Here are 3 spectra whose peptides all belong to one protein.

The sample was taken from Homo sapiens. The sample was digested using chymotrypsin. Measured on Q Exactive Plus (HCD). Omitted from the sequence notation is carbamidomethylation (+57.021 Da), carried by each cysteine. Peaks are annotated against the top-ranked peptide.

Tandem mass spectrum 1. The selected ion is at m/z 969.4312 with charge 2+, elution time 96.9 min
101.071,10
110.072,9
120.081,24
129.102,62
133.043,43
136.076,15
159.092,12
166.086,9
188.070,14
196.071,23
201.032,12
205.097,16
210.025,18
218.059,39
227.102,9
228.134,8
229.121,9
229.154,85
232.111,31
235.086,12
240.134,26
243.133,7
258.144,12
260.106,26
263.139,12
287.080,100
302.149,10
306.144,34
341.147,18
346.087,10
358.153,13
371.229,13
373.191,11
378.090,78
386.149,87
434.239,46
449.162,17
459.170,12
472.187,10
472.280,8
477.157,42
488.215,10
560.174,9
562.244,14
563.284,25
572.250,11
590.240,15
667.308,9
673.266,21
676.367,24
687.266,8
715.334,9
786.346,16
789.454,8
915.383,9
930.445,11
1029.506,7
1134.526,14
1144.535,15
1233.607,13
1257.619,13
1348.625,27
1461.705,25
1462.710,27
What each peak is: 205.10 -> y1; 306.14 -> y2; 434.24 -> y3; 563.28 -> y4; 676.37 -> y5; 789.45 -> y6; 1134.53 -> y9; 1233.61 -> y10; 1348.63 -> y11; 1461.71 -> y12; 218.06 -> b2; 378.09 -> b3; 477.16 -> b4; 590.24 -> b5; 687.27 -> b6-H2O; 449.16 -> a4; 562.24 -> a5; 346.09 -> internal-DDD; 371.23 -> internal-LEK; 373.19 -> internal-CVI; 459.17 -> internal-DDDI; 488.22 -> internal-CVID; 133.04 -> immonium C(cam); 159.09 -> immonium W; 1462.71 -> y12+i
Best hit: GCCVIDVDDDILEKTW, high, 99%

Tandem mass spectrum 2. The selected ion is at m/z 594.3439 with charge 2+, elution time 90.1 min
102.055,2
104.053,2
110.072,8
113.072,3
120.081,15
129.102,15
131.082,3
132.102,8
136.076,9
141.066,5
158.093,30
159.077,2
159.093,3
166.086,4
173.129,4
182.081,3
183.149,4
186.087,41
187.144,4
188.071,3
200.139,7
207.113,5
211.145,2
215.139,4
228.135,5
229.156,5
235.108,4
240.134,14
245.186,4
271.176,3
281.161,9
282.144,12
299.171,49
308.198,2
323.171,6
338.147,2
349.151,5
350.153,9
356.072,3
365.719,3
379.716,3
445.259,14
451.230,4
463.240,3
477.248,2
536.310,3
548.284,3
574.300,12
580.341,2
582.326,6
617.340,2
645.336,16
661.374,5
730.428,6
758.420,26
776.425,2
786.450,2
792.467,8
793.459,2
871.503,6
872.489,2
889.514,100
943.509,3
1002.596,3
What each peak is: 132.10 -> y1; 245.19 -> y2; 582.33 -> y5; 792.47 -> y7; 889.51 -> y8; 1002.60 -> y9; 186.09 -> b2; 299.17 -> b3; 871.50 -> y8-H2O; 281.16 -> b3-H2O; 282.14 -> b3-NH3; 158.09 -> a2; 271.18 -> a3; 183.15 -> internal-LP-CO; 211.15 -> internal-LP; 308.20 -> internal-LPP; 338.15 -> internal-HEA; 445.26 -> internal-PPLH; 451.23 -> internal-LHEA; 477.25 -> internal-PLHE; 548.28 -> internal-PLHEA; 574.30 -> internal-PPLHE; 645.34 -> internal-PPLHEA; 102.06 -> immonium E; 110.07 -> immonium H
Best hit: NALPPLHEALL, high, 98%

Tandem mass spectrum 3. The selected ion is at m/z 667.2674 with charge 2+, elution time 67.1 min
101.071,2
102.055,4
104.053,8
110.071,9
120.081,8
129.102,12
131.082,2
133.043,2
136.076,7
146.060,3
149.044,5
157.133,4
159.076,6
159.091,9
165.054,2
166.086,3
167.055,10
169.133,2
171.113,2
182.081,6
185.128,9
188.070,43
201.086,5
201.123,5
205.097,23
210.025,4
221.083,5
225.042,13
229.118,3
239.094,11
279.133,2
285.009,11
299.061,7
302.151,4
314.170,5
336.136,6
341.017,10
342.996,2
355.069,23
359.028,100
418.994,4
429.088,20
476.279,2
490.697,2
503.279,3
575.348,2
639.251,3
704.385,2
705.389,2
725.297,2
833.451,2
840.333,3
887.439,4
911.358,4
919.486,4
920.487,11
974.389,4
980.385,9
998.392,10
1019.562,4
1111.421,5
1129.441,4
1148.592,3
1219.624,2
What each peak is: 205.10 -> y1; 336.14 -> y2; 974.39 -> y8; 159.08 -> b2; 725.30 -> b7; 840.33 -> b8; 911.36 -> b9; 998.39 -> b10; 1129.44 -> b11; 980.39 -> b10-H2O; 490.70 -> b10-H2O(2+); 1111.42 -> b11-H2O; 131.08 -> a2; 639.25 -> internal-PMHDAS; 104.05 -> immonium M; 110.07 -> immonium H; 159.09 -> immonium W
Best hit: TGSNPMHDASMW, high, 99%

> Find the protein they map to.
Threonine synthase-like 1 (THNSL1, Q8IYQ7).

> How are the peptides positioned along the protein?
GCCVIDVDDDILEKTW (80-95), TGSNPMHDASMW (132-143), NALPPLHEALL (699-709).

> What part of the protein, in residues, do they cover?
They cover 5% of the protein, 39 of its 743 residues.